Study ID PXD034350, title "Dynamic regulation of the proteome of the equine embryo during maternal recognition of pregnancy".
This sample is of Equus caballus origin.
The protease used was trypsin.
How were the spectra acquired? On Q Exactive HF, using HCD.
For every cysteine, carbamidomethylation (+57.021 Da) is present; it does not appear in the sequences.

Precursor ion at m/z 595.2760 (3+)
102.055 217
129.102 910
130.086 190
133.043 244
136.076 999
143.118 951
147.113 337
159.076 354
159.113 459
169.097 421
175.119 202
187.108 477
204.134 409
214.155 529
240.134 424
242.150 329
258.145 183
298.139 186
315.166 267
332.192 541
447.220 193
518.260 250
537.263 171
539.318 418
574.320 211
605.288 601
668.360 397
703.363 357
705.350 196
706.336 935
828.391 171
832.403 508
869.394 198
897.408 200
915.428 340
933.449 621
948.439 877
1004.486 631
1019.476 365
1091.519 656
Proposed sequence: KPEAIECSYTSADGQK (99%)
Explained intensity: 48% | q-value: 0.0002 | Protein's organism: Equus caballus | Residues whose order the peaks leave open: K1-I5, G14-Q15
Annotation: 147.11 (y1+ +K), 332.19 (y3+ +GQ), 447.22 (y4+ +D), 518.26 (y5+ +A), 605.29 (y6+ +S), 706.34 (y7+ +T), 869.39 (y8+ +Y), 539.32 (b5+), 668.36 (b6+ +E), 828.39 (b7+ +C), 915.43 (b8+ +S), 129.10 (y1-H2O+), 130.09 (y1-NH3+), 258.15 (y2-NH3+), 315.17 (y3-NH3+), 169.10 (b3-H2O++), 897.41 (b8-H2O+), 298.14 (internal PEA), 102.06 (imm E), 133.04 (imm C(cam)), 136.08 (imm Y)